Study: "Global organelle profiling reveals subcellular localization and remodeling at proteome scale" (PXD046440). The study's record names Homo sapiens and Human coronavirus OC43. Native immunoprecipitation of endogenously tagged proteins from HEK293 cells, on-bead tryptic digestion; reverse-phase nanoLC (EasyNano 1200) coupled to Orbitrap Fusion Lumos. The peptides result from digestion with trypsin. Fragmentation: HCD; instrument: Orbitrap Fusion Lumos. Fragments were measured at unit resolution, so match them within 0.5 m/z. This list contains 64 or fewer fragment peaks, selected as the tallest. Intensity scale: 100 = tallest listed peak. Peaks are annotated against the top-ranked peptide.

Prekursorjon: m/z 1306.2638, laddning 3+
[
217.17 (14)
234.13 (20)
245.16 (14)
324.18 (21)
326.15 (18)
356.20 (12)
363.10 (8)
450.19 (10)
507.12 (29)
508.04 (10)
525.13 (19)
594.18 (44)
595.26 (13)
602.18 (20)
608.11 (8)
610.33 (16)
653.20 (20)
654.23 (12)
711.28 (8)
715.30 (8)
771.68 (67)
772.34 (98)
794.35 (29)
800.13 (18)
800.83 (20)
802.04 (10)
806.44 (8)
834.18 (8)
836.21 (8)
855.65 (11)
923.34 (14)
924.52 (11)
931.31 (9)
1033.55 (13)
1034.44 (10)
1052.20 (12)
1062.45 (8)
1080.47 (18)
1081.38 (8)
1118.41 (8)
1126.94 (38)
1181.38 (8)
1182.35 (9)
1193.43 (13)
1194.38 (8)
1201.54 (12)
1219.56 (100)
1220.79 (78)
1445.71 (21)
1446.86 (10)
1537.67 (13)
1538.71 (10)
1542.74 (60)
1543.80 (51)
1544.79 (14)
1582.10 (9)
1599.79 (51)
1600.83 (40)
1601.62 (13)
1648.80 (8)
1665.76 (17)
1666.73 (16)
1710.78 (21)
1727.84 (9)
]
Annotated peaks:
- y2, 234.13
- y3, 363.10
- y4, 450.19
- y5, 507.12
- y6, 594.18
- y8, 794.35
- y9, 923.34
- y12, 1219.56
- y12(2+), 610.33
- y14, 1445.71
- y15, 1542.74
- y15(2+), 772.34
- y16, 1599.79
- y17, 1727.84
- y22(2+), 1126.94
- b2, 245.16
- b9, 1080.47
- b10, 1193.43
- b13, 1537.67
- b14, 1665.76
- y10-H2O, 1033.55
- y12-H2O, 1201.54
- b9-H2O, 1062.45
- a2, 217.17
- y17-NH3 or y32-H2O(2+), 1710.78
- y5 iso1, 508.04
- y6 iso1, 595.26
- b9 iso1, 1081.38
- b10 iso1, 1194.38
- y14 iso1, 1446.86
- b13 iso1, 1538.71
- y15 iso1, 1543.80
- y16 iso1, 1600.83
- b14 iso1, 1666.73
ID: MLFSPEEMDLSQEQPLDAQQGPPEPAQESLSGSESK
Estimated probability: 0.99
Molecular formula: C165H258N42O64S2
Mass error: +0.7 ppm
Intensity explained: 64%
Bonds covered: 17 of 35
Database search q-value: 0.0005
Measured neutral mass: 3915.770 Da
Order taken from the database: M1-L2, F3-D9, S11-E13, P15-Q19, P23-E24, P25-Q27, S29-L30, S35-K36